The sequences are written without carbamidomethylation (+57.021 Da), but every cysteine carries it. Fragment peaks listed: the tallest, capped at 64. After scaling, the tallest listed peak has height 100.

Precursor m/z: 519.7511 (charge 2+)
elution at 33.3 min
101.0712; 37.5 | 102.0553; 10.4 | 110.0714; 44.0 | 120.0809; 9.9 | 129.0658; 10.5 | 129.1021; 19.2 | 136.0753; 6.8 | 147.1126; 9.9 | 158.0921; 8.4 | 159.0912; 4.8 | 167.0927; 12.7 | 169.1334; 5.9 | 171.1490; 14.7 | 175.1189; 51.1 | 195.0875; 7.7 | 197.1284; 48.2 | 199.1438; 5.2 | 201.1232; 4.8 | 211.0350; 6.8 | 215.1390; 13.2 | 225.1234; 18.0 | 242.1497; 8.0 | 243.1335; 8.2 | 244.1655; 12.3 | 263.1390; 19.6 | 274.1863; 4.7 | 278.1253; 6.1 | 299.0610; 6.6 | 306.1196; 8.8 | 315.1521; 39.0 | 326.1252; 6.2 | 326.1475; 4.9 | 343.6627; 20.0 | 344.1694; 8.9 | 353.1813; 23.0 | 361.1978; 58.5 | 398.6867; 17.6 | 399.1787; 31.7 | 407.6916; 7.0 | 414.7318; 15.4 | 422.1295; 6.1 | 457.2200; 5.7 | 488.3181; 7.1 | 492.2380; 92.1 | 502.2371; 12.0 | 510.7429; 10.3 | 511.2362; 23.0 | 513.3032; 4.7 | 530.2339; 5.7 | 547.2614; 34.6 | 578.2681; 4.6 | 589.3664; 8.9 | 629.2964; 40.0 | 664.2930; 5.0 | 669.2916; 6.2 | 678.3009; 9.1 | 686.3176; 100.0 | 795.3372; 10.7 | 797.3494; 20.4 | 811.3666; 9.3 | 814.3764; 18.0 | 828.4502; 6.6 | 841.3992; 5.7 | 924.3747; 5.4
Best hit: [-17.0265]-QLQGHMWR
Chance of being right: 99%
PTMs: cyclisation to pyroglutamate on the N-terminus | Calculated mass: 1037.4865 Da | Intensity explained: 72% | Bond coverage: 6 of 7 | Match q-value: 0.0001 | Protein match: Enolase-phosphatase E1 (ENOPH1, Q9UHY7) | Protein's organism: Homo sapiens | Measured neutral mass: 1037.488 Da
Marked peaks: y5 = 686.3176; y3 = 492.2380; y2 = 361.1978; y1 = 175.1189; a2 = 197.1284; imm. H = 110.0714; y4 = 629.2964; y4^2+ = 315.1521; imm. Q = 101.0712; b5 = 547.2614; y6-NH3^2+ = 399.1787; b3 = 353.1813; precursor-NH3^2+ = 511.2362; y6-NH3 = 797.3494; y5^2+ = 343.6627; y6 = 814.3764; b2 = 225.1234; int GH-CO = 167.0927; precursor-H2O^2+ = 510.7429; b6 = 678.3009; y2-NH3 = 344.1694; y1-NH3 = 158.0921; int LQ = 242.1497; int GH = 195.0875; y6^2+ = 407.6916; int GHM = 326.1252; y5-NH3 = 669.2916; b5-NH3 = 530.2339; imm. W = 159.0912

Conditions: The sample was sourced from Homo sapiens. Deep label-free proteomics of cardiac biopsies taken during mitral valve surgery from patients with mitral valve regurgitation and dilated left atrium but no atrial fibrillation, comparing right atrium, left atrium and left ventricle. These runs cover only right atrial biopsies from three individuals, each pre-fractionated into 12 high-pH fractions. The sample: material: right atrium biopsy; clinical group: mitral valve regurgitation; fraction: 10. Cleavage enzyme: trypsin. Tandem mass spectra were obtained on Q Exactive by means of HCD fragmentation.